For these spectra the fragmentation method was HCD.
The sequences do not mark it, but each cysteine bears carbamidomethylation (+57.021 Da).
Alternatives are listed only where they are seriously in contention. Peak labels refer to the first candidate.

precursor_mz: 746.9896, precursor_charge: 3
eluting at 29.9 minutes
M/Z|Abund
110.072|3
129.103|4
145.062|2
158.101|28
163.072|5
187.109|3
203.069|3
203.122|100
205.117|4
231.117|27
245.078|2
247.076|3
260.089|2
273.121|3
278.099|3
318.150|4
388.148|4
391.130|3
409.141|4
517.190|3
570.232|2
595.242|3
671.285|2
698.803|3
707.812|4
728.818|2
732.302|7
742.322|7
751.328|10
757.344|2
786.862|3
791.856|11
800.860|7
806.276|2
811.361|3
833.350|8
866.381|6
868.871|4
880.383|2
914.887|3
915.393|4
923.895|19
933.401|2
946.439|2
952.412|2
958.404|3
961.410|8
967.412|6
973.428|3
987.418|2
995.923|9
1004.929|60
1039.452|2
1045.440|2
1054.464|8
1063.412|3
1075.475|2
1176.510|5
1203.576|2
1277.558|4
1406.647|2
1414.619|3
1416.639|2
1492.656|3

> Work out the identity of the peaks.
a2+ at 203.122 | y19++ at 1004.929 | b2+ at 231.117 | y17-H2O++ at 923.895 | y19-H2O++ at 995.923 | y18++ at 961.410 | y8+ at 833.350 | y20++ at 1054.464 | y7+ at 732.302 | b16++ at 866.381 | y2+ at 163.072 | b3+ at 318.150 | y16++ at 868.871 | SGQD internal at 388.148 | y4+ at 409.141 | VS internal at 187.109 | y14+ at 1492.656 | immonium H at 110.072 | SGQ internal at 273.121 | SD internal at 203.069 | MD internal at 247.076 | y15++ at 811.361 | y3+ at 278.099 | y4-H2O+ at 391.130 | y6+ at 595.242 | y2-H2O+ at 145.062 | y11+ at 1203.576 | y9+ at 946.439 | y18-H2O++ at 952.412 | y10+ at 1075.475 | DE internal at 245.078 | y3-H2O+ at 260.089

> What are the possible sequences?
1) MVSGQDESSDKEITHSVMDSG [almost certain, 99%]

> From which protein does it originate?
Protein DDI1 homolog 1 (DDI1, Q8WTU0), residues 372 to 392.

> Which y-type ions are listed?
y2, y3, y4, y6, y7, y8, y9, y10, y11, y14, y15, y16, y18, y19 and y20.

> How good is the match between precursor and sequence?
Calculation gives m/z 746.9878, hence an error of +2.4 ppm.

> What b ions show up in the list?
b2, b3 and b16.